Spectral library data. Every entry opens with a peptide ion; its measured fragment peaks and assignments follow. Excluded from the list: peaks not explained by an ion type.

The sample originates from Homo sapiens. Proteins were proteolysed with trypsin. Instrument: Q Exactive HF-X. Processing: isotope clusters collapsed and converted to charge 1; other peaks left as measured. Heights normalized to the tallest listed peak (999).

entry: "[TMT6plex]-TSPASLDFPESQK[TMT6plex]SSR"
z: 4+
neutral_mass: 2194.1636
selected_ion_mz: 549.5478
mz: [101.07, 112.09, 120.08, 175.12, 230.17, 331.22, 418.25, 558.35, 586.34, 645.38, 655.36, 673.37, 901.49, 921.53, 1050.58, 1147.63, 1294.70, 1409.72]
intensity: [76, 45, 380, 186, 999, 72, 276, 57, 186, 50, 113, 122, 122, 109, 76, 512, 209, 155]
annotation: ["immonium Q", "immonium R-NH3", "immonium F", "y1", "whole tag", "b1", "b2", "a4", "b4", "a5", "b5-H2O", "b5", "b7", "y6", "y7", "y8", "y9", "y10"]
Chance of being right: 0.99

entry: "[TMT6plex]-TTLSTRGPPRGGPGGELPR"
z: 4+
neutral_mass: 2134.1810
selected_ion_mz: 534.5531
mz: [102.06, 112.09, 158.09, 175.12, 230.17, 255.15, 272.17, 385.26, 432.27, 628.34, 725.40, 839.44, 946.56, 1189.65, 1246.67, 1393.78, 1722.95, 1750.95]
intensity: [89, 131, 97, 476, 999, 279, 846, 154, 125, 171, 146, 90, 97, 97, 319, 214, 296, 442]
annotation: ["immonium E", "immonium R-NH3", "y1-NH3", "y1", "whole tag", "y2-NH3", "y2", "y3", "b2", "y6", "y7", "y9", "b7", "y12", "y13", "b12-NH3", "a16", "b16"]
Chance of being right: 0.99

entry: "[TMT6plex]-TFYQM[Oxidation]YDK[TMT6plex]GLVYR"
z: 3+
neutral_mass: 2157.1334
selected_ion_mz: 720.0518
mz: [101.07, 112.09, 120.08, 136.08, 158.09, 175.12, 230.17, 303.22, 321.16, 331.22, 450.29, 478.29, 482.81, 607.36, 613.36, 641.35, 741.42, 769.41, 1130.54, 1544.82, 1616.87, 1657.91, 2158.15]
intensity: [70, 44, 338, 254, 64, 331, 999, 63, 78, 143, 66, 133, 134, 45, 80, 118, 47, 88, 78, 100, 52, 92, 102]
annotation: ["immonium Q", "immonium R-NH3", "immonium F", "immonium Y", "y1-NH3", "y1", "whole tag", "a1", "y2-NH3", "b1", "a2", "b2", "y6 2+", "y5", "a3", "b3", "a4", "b4", "b7-CH4SO", "b9-CH4SO", "y11-CH4SO", "b10-CH4SO", "parent"]
Chance of being right: 0.99